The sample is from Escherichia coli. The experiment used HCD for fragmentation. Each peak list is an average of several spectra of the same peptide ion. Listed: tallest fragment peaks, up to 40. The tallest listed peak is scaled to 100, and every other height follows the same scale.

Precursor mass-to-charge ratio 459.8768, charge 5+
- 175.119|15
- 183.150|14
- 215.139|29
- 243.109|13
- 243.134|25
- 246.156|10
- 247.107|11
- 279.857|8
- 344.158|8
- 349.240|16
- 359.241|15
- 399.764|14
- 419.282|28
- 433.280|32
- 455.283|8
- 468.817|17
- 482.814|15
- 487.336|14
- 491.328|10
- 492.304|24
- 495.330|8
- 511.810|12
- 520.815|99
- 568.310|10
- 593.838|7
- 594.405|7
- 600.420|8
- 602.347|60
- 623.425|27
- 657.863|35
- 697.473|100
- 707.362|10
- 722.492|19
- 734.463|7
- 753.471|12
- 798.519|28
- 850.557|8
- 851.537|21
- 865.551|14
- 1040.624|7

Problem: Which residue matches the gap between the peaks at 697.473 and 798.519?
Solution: Here the gap is 101.046, a match for threonine (T) with its residue mass of 101.048.

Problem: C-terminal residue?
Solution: R = arginine.

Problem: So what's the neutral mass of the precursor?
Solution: Subtract 1.00728 from the m/z and multiply the result by 5: 2294.348 Da.

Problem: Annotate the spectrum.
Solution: 175.12 = y_1, 246.16 = y_2, 359.24 = y_3, 487.34 = y_4, 600.42 = y_5, 697.47 = y_6, 349.24 = y_6++, 798.52 = y_7, 399.76 = y_7++, 492.30 = y_9++, 1040.62 = y_10, 520.82 = y_10++, 602.35 = y_11++, 243.13 = b_2, 865.55 = b_8, 433.28 = b_8++, 482.81 = b_9++, 455.28 = y_8-NH3++, 511.81 = y_10-H2O++, 593.84 = y_11-NH3++, 657.86 = y_12-NH3++, 734.46 = b_7-H2O, 215.14 = a_2, 243.11 = int. GGQ, 344.16 = int. GGQT, 495.33 = int. PKGVI, 594.41 = int. PKGVIV

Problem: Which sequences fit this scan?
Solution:
  IEKPKGVIVQYGGQTPLKLAR (prob. 99%)